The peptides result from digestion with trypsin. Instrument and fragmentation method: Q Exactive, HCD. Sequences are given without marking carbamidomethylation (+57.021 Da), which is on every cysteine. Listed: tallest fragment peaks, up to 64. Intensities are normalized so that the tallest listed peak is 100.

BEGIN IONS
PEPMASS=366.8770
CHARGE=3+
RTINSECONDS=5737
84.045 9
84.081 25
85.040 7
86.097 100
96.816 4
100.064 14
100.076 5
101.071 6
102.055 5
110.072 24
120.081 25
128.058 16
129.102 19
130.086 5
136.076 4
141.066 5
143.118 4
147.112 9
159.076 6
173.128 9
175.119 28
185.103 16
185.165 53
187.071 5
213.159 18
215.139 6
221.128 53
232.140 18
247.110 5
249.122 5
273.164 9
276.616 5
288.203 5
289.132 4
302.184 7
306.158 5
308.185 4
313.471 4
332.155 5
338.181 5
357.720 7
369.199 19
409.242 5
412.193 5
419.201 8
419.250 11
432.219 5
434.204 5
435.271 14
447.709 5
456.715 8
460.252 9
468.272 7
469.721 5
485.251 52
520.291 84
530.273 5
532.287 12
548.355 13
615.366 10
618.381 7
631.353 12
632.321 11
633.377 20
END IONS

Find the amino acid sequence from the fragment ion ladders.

Precursor: m/z 366.8770; charge: 3+; neutral mass: 1097.609 Da.

y series, C-terminal residue first, counted from water plus a proton (19.018):
y1 175.119: +156.101 = R
y2 232.140: +57.021 = G
y3 369.199: +137.059 = H
y4 468.272: +99.073 = V
Difference between MH+ and the last y ion: 630.34 = an unassigned stretch

b fragments, read from the N-terminus, starting with one proton (1.007):
b? 419.201: +418.194 = an unassigned stretch
b? 532.287: +113.086 = L/I
b? 631.353: +99.066 = V

These singly charged ions give only part of the sequence: [418.194]LVVHGR. Mass does not tell L from I, so L stands for either.

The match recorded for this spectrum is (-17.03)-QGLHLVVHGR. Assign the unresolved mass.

418.194 Da is (-17.03)-QGLH, whose residues add up to 418.196.
Calculated mass 1097.609 Da; observed 1097.609 Da.

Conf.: confident, 99%
Interpreted peaks:
mz,ion
175.119,y1
232.140,y2
369.199,y3
185.103,y3++
468.272,y4
409.242,y7++
273.164,y7+++
419.201,b4
532.287,b5
631.353,b6
84.045,a1
141.066,a2
86.097,imm. L/I
101.071,imm. Q
110.072,imm. H